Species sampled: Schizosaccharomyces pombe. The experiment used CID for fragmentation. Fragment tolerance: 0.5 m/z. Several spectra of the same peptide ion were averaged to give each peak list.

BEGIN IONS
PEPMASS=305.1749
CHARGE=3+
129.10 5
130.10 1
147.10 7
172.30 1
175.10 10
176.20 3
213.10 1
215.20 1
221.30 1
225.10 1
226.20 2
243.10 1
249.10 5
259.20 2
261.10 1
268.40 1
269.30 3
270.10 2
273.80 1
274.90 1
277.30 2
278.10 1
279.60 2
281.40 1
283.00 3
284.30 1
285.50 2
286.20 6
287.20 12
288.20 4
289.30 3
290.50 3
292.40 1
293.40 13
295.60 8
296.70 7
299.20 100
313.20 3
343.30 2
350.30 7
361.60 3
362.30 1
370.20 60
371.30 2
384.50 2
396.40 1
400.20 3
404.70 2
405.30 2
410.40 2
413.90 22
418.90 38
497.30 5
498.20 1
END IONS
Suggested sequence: SSNKPGPVK
P(correct): 0.99
Mods: none
Molecular formula: C39H68N12O13
Calculated mass: 912.5029 Da
Intensity explained: 56%
Taxon: Schizosaccharomyces pombe
Fragment ions:
400.20 y4
497.30 y5
313.20 y6^2
370.20 y7^2
413.90 y8^2
175.10 b2
286.20 b6^2
129.10 y1-H2O
299.20 precursor-H2O^3
498.20 y5 isotope